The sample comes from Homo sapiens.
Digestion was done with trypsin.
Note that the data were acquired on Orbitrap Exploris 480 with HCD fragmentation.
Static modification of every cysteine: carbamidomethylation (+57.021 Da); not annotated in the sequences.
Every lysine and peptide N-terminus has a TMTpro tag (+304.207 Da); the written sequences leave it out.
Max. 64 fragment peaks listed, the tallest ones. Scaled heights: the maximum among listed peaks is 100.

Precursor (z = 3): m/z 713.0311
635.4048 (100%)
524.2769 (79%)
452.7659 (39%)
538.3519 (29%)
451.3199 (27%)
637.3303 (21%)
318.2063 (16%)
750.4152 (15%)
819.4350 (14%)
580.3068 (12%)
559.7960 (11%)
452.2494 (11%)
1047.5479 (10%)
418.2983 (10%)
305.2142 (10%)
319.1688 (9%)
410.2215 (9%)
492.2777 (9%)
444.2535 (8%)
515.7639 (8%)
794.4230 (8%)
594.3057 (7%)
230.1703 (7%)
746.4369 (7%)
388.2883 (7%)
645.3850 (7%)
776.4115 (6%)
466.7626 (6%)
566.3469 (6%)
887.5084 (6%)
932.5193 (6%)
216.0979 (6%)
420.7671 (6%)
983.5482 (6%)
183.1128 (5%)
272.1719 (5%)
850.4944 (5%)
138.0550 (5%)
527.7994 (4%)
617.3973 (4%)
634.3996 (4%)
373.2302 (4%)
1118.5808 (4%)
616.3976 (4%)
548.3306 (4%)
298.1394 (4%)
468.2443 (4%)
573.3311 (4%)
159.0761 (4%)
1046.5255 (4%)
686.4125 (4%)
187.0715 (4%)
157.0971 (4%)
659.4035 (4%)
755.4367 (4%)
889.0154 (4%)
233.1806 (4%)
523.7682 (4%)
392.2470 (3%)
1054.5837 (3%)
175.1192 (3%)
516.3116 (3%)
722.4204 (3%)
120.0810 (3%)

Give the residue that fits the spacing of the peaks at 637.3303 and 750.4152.
The peaks are 113.0849 apart, matching leucine or isoleucine (L/I) with residue mass 113.0841.

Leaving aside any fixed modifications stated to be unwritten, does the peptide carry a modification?
Yes (oxidation on M1 and phosphorylation on S5).

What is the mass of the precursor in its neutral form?
2136.071 Da, the result of (m/z minus 1.00728) times 3.

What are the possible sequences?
{"M(+15.99)QGLS(+79.97)LDAASQPSK": "99%"}

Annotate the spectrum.
635.4048 [y3], 538.3519 [y2], 451.3199 [y1], 637.3303 [b3], 318.2063 [y3++], 750.4152 [b4], 819.4350 [b5-H3PO4], 580.3068 [b2], 452.2494 [b1], 1047.5479 [b7-H3PO4], 305.2142 [tag ion], 746.4369 [y4-NH3], 932.5193 [b6-H3PO4], 216.0979 [int(SQ)], 850.4944 [y5], 617.3973 [y3-H2O], 373.2302 [y4-H2O++], 1118.5808 [b8-H3PO4], 573.3311 [b3-CH4SO], 159.0761 [int(AS)], 686.4125 [b4-CH4SO], 187.0715 [int(DA)], 516.3116 [b2-CH4SO], 722.4204 [a4]

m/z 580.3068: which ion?
The peak at m/z 580.3068 belongs to b2, i.e. the first 2 residues (MQ), charge 1+.

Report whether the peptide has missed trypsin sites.
Missed cleavages: none.